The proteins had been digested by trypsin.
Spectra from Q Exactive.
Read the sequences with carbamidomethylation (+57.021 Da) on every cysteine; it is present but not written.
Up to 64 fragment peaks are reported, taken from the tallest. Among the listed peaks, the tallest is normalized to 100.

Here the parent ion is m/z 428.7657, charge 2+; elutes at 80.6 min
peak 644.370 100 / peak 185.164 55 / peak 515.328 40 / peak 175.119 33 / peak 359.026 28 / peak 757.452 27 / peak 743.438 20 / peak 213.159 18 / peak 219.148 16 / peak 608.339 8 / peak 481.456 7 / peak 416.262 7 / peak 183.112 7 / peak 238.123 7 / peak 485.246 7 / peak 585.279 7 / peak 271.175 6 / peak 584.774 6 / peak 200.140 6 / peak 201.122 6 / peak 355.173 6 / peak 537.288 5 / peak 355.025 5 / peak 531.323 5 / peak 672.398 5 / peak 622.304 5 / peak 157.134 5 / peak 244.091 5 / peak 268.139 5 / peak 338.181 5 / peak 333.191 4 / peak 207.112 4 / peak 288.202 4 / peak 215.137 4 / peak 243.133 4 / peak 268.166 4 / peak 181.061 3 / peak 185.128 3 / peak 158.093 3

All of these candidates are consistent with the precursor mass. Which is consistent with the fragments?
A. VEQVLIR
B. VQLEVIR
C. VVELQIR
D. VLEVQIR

Option D.

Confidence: confident
Peak labels: y(1)-NH3 158.093, y(1) 175.119, a(2) 185.164, b(2) 213.159, LE-CO internal 215.137, LE internal 243.133, y(2)-NH3 271.175, y(2) 288.202, y(3) 416.262, y(4) 515.328, y(5) 644.370, y(6) 757.452